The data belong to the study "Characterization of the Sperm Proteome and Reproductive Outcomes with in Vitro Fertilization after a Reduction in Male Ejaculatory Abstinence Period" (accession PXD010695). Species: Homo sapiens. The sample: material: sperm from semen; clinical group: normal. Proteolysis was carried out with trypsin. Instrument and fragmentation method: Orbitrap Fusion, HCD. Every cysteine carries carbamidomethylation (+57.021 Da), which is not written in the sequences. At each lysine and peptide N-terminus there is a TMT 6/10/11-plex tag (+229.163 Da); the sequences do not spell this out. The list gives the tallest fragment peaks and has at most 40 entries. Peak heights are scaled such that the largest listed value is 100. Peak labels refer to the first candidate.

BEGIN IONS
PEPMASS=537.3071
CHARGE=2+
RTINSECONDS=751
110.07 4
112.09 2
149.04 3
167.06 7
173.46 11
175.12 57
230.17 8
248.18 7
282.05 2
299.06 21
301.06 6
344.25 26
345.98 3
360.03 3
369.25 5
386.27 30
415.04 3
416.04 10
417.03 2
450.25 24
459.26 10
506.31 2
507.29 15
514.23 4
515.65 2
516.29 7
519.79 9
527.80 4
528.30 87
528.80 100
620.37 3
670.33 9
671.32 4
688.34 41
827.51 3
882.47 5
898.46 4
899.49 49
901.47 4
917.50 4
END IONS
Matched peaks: y_1 175.12, y_6 688.34, b_1 386.27, b_6 899.49, b_6^2+ 450.25, y_6-18 670.33, b_4-17 620.37, b_6-17 882.47, prec-18^2+ 528.30, prec-17^2+ 528.80, internal-PPGFD 514.23, immonium R-17 112.09, intact tag 230.17
Rank 1: RPPGFDR (tentative)
Neutral mass: 1072.600 Da